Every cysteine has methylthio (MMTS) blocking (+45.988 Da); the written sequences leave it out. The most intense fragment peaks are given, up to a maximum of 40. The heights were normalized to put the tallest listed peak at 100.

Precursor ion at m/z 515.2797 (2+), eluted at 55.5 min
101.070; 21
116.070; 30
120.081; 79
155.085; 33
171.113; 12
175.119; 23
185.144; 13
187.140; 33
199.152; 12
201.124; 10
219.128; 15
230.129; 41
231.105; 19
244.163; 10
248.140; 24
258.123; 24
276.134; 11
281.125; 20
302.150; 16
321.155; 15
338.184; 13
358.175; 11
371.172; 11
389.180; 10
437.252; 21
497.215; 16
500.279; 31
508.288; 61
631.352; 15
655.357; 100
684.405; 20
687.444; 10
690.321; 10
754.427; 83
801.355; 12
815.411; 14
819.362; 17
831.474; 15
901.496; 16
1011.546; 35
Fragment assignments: y1 +R (175.119) | y2 +Y (338.184) | y3 +V (437.252) | y4 +A (508.288) | y5 +F (655.357) | y6 +V (754.427) | y7 +F (901.496) | b2 +QF (276.134) | y2-NH3 (321.155) | b2-H2O (258.123) | b3-NH3 (358.175) | a1 (101.070) | a2 (248.140) | int AV (171.113) | Imm-F (120.081)
Top hit: QFVFAVYR
Certainty: 99%
PTMs: none | Formula: C51H72N12O11 | Monoisotopic mass: 1028.5444 Da | Precursor error: +0.5 ppm | Intensity explained: 52% | Cleavages seen: 7 of 7 | Measured neutral mass: 1028.545 Da | Cleavage: one end was not made by the enzyme | Stretches of unproven order: none

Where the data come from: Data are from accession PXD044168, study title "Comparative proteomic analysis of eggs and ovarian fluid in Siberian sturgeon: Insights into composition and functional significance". The sample material stems from Acipenser baerii. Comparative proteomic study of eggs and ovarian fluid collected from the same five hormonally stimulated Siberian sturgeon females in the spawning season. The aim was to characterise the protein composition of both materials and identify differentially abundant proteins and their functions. Digestion was done with trypsin. MS instrument: Orbitrap Exploris 480.